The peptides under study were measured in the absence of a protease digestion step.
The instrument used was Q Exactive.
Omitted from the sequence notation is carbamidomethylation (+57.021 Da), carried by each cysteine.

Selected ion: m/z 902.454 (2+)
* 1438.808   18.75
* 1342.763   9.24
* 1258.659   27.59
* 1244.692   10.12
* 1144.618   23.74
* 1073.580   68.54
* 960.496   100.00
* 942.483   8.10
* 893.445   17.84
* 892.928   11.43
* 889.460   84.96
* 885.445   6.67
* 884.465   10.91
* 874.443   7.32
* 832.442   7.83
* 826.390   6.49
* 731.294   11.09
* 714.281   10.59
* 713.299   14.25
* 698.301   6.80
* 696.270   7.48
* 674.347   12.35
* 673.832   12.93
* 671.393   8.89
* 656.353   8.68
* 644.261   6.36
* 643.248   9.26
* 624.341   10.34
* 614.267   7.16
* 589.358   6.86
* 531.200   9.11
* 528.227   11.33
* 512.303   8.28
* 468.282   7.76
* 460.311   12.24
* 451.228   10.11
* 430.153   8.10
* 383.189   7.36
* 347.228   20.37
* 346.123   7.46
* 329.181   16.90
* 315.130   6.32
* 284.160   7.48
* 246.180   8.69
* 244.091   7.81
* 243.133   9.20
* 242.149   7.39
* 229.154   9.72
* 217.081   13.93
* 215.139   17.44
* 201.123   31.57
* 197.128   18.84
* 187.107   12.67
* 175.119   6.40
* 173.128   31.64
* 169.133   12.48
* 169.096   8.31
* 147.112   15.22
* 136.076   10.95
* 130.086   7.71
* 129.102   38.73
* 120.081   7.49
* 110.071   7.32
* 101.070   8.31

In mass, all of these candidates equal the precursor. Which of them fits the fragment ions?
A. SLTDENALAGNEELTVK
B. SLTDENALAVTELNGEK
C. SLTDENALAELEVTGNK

Answer: A

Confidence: very strong
Peak labels: y1-H2O (129.10), y1-NH3 (130.09), y1 (147.11), a2 (173.13), internal LT-H2O (197.13), b2 (201.12), internal LT (215.14), internal TD (217.08), y2-NH3 (229.15), internal LAG (242.15), internal EL (243.13), internal EN (244.09), y2 (246.18), b3-H2O (284.16), internal ENA (315.13), internal TDE (346.12), y3 (347.23), internal DENA (430.15), y4 (460.31), b5-H2O (528.23), y5 (589.36), b8-H2O (826.39), y7 (832.44), y8 (889.46), precursor-H2O++ (893.45), y9-H2O (942.48), y9 (960.50), y10 (1073.58), y11 (1144.62), y12 (1258.66)